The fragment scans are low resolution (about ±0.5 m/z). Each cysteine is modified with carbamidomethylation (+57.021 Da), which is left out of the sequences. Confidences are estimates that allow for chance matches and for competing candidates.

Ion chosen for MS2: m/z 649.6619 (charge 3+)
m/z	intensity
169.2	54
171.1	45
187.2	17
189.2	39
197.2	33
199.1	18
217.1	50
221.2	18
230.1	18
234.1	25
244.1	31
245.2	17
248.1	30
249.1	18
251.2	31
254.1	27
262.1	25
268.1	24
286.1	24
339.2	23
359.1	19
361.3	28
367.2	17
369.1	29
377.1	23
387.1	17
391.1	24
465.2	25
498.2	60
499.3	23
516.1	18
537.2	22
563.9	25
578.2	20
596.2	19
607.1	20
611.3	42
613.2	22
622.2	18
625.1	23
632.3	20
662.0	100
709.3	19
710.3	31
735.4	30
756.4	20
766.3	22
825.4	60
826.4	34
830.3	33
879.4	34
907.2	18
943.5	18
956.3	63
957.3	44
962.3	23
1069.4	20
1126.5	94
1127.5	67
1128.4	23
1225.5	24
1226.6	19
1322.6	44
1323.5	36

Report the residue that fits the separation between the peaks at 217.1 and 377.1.
The observed gap, 160.0, agrees with the residue mass of cysteine (C) with carbamidomethylation, 160.0.

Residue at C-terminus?
K = lysine.

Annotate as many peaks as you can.
248.1 y2 +TK; 361.3 y3 +I; 498.2 y4 +H; 611.3 y5 +I; 710.3 y6 +V; 825.4 y7 +D; 956.3 y8 +M; 1069.4 y9 +L; 1126.5 y10 +G; 563.9 y10 2+; 1225.5 y11 +V; 613.2 y11 2+; 1322.6 y12 +P; 662.0 y12 2+; 735.4 y13 2+ +F; 217.1 b2 +TD; 377.1 b3 +C; 625.1 b5 +TF; 230.1 y2-H2O; 359.1 b3-H2O; 607.1 b5-H2O; 189.2 a2 or b3 2+; 499.3 y4 13C; 826.4 y7 13C; 957.3 y8 13C; 1127.5 y10 13C; 1226.6 y11 13C; 1323.5 y12 13C

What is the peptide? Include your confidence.
TDCTFPVGLMDVIHITK
Probability correct: 99%
Alternative assignments: nothing close

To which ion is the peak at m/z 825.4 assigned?
Identity of m/z 825.4: y7 - the last 7 residues (DVIHITK), charge 1+.